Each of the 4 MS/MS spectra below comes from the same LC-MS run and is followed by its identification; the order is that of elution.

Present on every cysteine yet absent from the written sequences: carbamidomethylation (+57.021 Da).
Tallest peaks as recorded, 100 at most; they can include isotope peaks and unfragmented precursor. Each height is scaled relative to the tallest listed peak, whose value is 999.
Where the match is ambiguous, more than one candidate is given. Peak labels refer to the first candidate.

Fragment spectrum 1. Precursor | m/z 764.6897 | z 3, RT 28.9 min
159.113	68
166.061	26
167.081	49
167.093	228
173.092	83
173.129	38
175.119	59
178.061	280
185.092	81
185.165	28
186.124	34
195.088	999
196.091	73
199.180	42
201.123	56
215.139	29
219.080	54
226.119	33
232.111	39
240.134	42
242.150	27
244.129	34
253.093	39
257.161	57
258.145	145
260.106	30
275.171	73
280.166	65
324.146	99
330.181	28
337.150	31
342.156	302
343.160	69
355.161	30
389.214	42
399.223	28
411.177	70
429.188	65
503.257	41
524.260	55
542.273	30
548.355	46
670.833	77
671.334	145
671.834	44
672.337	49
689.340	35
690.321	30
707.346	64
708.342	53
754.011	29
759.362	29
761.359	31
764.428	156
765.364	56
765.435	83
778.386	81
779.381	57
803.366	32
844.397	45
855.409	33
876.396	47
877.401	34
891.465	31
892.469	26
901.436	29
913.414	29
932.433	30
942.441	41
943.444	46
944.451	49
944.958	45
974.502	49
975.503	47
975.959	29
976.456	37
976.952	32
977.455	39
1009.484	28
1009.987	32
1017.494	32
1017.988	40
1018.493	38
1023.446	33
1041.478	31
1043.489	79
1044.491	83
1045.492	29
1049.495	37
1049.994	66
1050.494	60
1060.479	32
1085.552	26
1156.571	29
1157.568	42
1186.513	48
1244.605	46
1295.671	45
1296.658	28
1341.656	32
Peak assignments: 275.171 [y2 +QK] | 389.214 [y3 +N] | 503.257 [y4 +N] | 707.346 [y6 +GF] | 778.386 [y7 +A] | 891.465 [y8 +I] | 975.959 [y17^2] | 1049.495 [y18^2 +F] | 195.088 [b2 +GH] | 342.156 [b3 +F] | 429.188 [b4 +S] | 542.273 [b5 +L] | 689.340 [b6 +F] | 257.161 [y2-18] | 258.145 [y2-17] | 690.321 [y6-17] | 761.359 [y7-17] | 974.502 [y9-64] | 1017.494 [y18-64^2] | 324.146 [b3-18] | 411.177 [b4-18] | 524.260 [b5-18] | 671.334 [b6-18] | 167.093 [a2] | 173.129 [internal SL-28] | 201.123 [internal SL] | 242.150 [internal IAG] | 253.093 [internal DH] | 196.091 [b2 13C] | 343.160 [b3 13C] | 672.337 [b6-18 13C] | 892.469 [y8 13C] | 975.503 [y9-64 13C] | 976.456 [y17^2 13C] | 976.952 [y17^2 13C2] | 977.455 [y17^2 13C3] | 1017.988 [y18-64^2 13C] | 1018.493 [y18-64^2 13C2] | 1049.994 [y18^2 13C] | 1050.494 [y18^2 13C2]
Possible sequences:
1) GHFSLFGQDHQM[Oxidation]IAGFNNQK | high, 99%
Modified residues: oxidation on M12
Error: -3.0 ppm
Taxon: Aliivibrio salmonicida
Order not fixed by the main ion series: G1-H2, G7-M12, G15-F16, Q19-K20

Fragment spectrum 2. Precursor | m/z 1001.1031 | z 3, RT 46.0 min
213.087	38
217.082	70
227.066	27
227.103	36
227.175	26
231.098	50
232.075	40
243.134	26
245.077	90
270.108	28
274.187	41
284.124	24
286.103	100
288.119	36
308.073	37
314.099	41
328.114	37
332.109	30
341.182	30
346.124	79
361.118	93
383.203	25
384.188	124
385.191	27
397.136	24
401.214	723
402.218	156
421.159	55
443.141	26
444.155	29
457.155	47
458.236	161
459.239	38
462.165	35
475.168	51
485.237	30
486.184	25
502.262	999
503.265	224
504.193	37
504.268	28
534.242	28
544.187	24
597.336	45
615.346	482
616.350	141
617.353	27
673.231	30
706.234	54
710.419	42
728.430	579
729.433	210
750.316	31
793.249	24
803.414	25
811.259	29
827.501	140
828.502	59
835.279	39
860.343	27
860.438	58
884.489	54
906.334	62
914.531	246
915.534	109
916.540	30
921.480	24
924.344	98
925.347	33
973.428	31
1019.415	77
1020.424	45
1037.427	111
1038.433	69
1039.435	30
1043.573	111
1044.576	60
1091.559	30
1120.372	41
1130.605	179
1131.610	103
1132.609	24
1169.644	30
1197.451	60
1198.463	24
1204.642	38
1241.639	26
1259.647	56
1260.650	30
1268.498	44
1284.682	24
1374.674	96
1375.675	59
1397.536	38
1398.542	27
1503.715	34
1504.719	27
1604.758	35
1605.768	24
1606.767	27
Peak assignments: 401.214 [y3 +PER] | 502.262 [y4 +T] | 615.346 [y5 +L] | 728.430 [y6 +L] | 827.501 [y7 +V] | 914.531 [y8 +S] | 1043.573 [y9 +E] | 1130.605 [y10 +S] | 1259.647 [y11 +E] | 1374.674 [y12 +D] | 1503.715 [y13 +E] | 1604.758 [y14 +T] | 288.119 [b3 +GET] | 504.193 [b5 +SE] | 811.259 [b7 +CM[Oxidation]] | 924.344 [b8 +L] | 1037.427 [b9 +L] | 1197.451 [b10 +C] | 1268.498 [b11 +A] | 1397.536 [b12 +E] | 383.203 [y3-18] | 384.188 [y3-17] | 485.237 [y4-17] | 597.336 [y5-18] | 710.419 [y6-18] | 1241.639 [y11-18] | 270.108 [b3-18] | 486.184 [b5-18] | 793.249 [b7-18] | 860.343 [b8-64] | 906.334 [b8-18] | 973.428 [b9-64] | 1019.415 [b9-18] | 213.087 [internal ET-18] | 217.082 [internal SE] | 227.066 [internal ED-18] | 227.103 [internal PE] | 227.175 [internal LL] | 231.098 [internal ET] | 232.075 [internal CA] | 245.077 [internal ED] | 308.073 [internal CM[Oxidation]] | 314.099 [internal DES-18] | 328.114 [internal TED-18] | 332.109 [internal DES] | 346.124 [internal TED] | 361.118 [internal CAE] | 421.159 [internal CM[Oxidation]L] | 462.165 [internal CAET] | 475.168 [internal ETED] | 534.242 [internal CM[Oxidation]LL] | 385.191 [y3-17 13C] | 402.218 [y3 13C] | 503.265 [y4 13C] | 504.268 [y4 13C2] | 616.350 [y5 13C] | 617.353 [y5 13C2] | 729.433 [y6 13C] | 828.502 [y7 13C] | 915.534 [y8 13C] | 916.540 [y8 13C2] | 925.347 [b8 13C] | 1020.424 [b9-18 13C] | 1038.433 [b9 13C] | 1039.435 [b9 13C2] | 1044.576 [y9 13C] | 1131.610 [y10 13C] | 1132.609 [y10 13C2] | 1198.463 [b10 13C] | 1260.650 [y11 13C] | 1375.675 [y12 13C] | 1398.542 [b12 13C] | 1504.719 [y13 13C] | 1605.768 [y14 13C] | 1606.767 [y14 13C2]
Possible sequences:
1) GETSECM[Oxidation]LLCAETEDESESVLLTPER | high, 99%
Modified residues: oxidation on M7
Error: -0.4 ppm
Taxon: Aliivibrio salmonicida
Order not fixed by the main ion series: G1-T3, S4-E5, C6-M7, P24-R26

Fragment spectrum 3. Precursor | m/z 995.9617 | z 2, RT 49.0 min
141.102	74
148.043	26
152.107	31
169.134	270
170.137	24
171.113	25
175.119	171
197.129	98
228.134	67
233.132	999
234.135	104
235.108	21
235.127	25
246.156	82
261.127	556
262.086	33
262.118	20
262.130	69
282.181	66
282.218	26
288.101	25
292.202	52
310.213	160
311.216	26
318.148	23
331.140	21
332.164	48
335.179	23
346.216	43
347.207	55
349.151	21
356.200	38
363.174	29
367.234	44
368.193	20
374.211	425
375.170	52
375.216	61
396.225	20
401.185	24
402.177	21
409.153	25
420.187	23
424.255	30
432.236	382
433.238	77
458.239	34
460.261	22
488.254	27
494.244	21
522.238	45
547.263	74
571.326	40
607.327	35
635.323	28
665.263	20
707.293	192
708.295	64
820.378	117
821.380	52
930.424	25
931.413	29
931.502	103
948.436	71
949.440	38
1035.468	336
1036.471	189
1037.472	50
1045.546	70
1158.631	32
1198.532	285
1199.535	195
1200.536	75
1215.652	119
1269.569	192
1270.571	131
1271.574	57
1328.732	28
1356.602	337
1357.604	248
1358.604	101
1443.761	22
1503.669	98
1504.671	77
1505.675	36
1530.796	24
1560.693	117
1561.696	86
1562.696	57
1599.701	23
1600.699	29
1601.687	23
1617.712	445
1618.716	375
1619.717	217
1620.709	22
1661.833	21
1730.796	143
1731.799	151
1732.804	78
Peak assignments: 175.119 [y1 +R] | 246.156 [y2 +A] | 432.236 [y3 +W] | 547.263 [y4 +D] | 707.293 [y5 +C] | 820.378 [y6 +I] | 948.436 [y7 +Q] | 1035.468 [y8 +S] | 1198.532 [y9 +Y] | 1269.569 [y10 +A] | 1356.602 [y11 +S] | 1503.669 [y12 +F] | 1560.693 [y13 +G] | 1617.712 [y14 +G] | 1730.796 [y15 +I] | 261.127 [b2 +M[Oxidation]I] | 374.211 [b3 +I] | 488.254 [b5 +GG] | 635.323 [b6 +F] | 930.424 [y7-18] | 931.413 [y7-17] | 1599.701 [y14-18] | 1600.699 [y14-17] | 197.129 [b2-64] | 310.213 [b3-64] | 356.200 [b3-18] | 367.234 [b4-64] | 424.255 [b5-64] | 571.326 [b6-64] | 233.132 [a2] | 346.216 [a3] | 460.261 [a5] | 607.327 [a6] | 171.113 [internal IG] | 228.134 [internal IGG] | 235.108 [internal FS] | 262.118 [internal GGF] | 349.151 [internal GGFS] | 234.135 [a2 13C] | 262.130 [b2 13C] | 311.216 [b3-64 13C] | 375.216 [b3 13C] | 433.238 [y3 13C] | 708.295 [y5 13C] | 821.380 [y6 13C] | 949.440 [y7 13C] | 1036.471 [y8 13C] | 1037.472 [y8 13C2] | 1199.535 [y9 13C] | 1200.536 [y9 13C2] | 1270.571 [y10 13C] | 1271.574 [y10 13C2] | 1357.604 [y11 13C] | 1358.604 [y11 13C2] | 1504.671 [y12 13C] | 1505.675 [y12 13C2] | 1561.696 [y13 13C] | 1562.696 [y13 13C2] | 1618.716 [y14 13C] | 1619.717 [y14 13C2] | 1620.709 [y14 13C3] | 1731.799 [y15 13C] | 1732.804 [y15 13C2]
Possible sequences:
1) M[Oxidation]IIGGFSAYSQICDWAR | high, 99%
Modified residues: oxidation on M1
Error: +0.6 ppm
Taxon: Aliivibrio salmonicida
Order not fixed by the main ion series: M1-I2

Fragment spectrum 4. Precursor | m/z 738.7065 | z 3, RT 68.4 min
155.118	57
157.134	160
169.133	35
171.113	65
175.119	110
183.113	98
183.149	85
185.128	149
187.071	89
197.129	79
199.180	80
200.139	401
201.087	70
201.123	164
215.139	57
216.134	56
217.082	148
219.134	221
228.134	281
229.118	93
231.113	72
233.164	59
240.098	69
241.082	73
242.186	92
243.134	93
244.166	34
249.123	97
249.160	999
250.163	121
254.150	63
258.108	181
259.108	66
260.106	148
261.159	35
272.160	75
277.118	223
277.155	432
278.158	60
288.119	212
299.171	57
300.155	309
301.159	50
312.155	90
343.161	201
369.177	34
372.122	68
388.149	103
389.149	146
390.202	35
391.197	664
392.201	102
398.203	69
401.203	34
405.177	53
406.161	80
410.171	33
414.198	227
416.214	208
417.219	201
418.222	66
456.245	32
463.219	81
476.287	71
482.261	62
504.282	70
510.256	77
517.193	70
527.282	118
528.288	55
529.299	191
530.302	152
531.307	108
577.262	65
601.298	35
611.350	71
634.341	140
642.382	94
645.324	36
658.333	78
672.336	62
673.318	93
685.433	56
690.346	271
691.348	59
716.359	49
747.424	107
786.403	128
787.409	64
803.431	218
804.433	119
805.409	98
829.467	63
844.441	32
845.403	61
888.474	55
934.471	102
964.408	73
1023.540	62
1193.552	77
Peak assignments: 219.134 [y2 +LS] | 634.341 [y6] | 747.424 [y7 +L] | 1023.540 [y9 +FE] | 277.155 [b2 +YI] | 391.197 [b3 +N] | 504.282 [b4 +I] | 690.346 [b6 +DA] | 803.431 [b7 +L] | 934.471 [b8 +M] | 201.123 [y2-18] | 272.160 [y3-18] | 401.203 [y4-18] | 601.298 [b5-18] | 672.336 [b6-18] | 673.318 [b6-17] | 786.403 [b7-17] | 249.160 [a2] | 476.287 [a4] | 288.119 [internal SEA] | 300.155 [internal IDA] | 343.161 [internal NID] | 388.149 [internal EFE-18] | 389.149 [internal MQE] | 390.202 [internal FEL] | 405.177 [internal QEF] | 406.161 [internal EFE] | 414.198 [internal NIDA] | 416.214 [internal KSEA] | 456.245 [internal INID] | 250.163 [a2 13C] | 278.158 [b2 13C] | 301.159 [internal IDA 13C] | 392.201 [b3 13C] | 691.348 [b6 13C] | 787.409 [b7-17 13C] | 804.433 [b7 13C]
Possible sequences:
1) YINIDALMQEFELKSEALS | high, 99%
Modified residues: none
Error: +2.3 ppm
Taxon: Aliivibrio salmonicida
Order not fixed by the main ion series: Y1-I2, D5-A6, Q9-E10, F11-E12, K14-A17, L18-S19

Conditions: Organism(s): Aliivibrio salmonicida LFI1238. Digestion protease: trypsin. MS/MS on Q Exactive, fragmentation by HCD.